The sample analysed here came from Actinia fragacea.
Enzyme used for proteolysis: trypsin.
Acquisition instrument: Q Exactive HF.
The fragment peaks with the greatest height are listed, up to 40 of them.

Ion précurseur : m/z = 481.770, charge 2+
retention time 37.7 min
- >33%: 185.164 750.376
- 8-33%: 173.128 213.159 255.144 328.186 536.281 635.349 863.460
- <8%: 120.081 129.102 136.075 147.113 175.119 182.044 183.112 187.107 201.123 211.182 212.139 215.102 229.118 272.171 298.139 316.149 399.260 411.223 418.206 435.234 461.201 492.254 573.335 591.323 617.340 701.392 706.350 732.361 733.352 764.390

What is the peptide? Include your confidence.
VLDVTYPR, high

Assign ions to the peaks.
{"750.376": "y6+", "185.164": "a2+", "635.349": "y5+", "536.281": "y4+", "863.460": "y7+", "328.186": "b3+", "213.159": "b2+", "255.144": "y2-NH3+", "173.128": "VT-CO internal", "435.234": "y3+", "272.171": "y2+", "136.075": "Imm-Y", "175.119": "y1+", "187.107": "DV-CO internal", "201.123": "VT internal", "229.118": "LD internal", "316.149": "DVT internal", "418.206": "y3-NH3+", "298.139": "DVT-H2O internal", "732.361": "y6-H2O+", "733.352": "y6-NH3+", "215.102": "DV internal", "183.112": "VT-H2O internal", "617.340": "y5-H2O+"}

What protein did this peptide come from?
Uncharacterized protein LOC116307243 (LOC116307243, A0A6P8J8A0, Actinia tenebrosa), residues 67 to 74.

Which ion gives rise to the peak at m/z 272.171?
m/z 272.171 represents y2+, namely the last 2 residues (PR), charge 1+.